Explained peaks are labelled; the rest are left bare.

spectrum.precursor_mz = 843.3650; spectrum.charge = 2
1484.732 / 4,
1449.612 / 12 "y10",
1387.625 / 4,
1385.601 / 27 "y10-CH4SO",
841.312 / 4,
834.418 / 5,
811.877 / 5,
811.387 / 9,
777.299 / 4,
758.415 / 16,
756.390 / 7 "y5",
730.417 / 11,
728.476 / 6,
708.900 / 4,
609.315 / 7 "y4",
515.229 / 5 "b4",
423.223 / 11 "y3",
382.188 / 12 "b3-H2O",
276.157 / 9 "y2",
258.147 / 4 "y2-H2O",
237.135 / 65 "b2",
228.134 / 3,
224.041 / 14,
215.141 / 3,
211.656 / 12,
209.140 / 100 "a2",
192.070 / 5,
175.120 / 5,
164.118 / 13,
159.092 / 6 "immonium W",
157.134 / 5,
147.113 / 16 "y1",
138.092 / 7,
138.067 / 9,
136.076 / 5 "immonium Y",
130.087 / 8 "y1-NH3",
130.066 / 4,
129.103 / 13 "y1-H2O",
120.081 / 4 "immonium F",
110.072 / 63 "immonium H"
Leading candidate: HVYDM[+15.9949]MHFWFEK
ID confidence: 55%
Close rivals: HVYDMM[+15.9949]HFWFEK, 45%
Positional isomers that this scan does not fully resolve.
Protein match: Trehalose-6-phosphate hydrolase (treA, P39795)
Position in protein: 184-195

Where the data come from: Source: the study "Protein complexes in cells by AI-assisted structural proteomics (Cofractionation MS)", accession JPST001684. The sample was taken from Bacillus subtilis subsp. subtilis str. 168. Sample details: strain: 168. Proteins were cut into peptides with trypsin. Spectra from Q Exactive.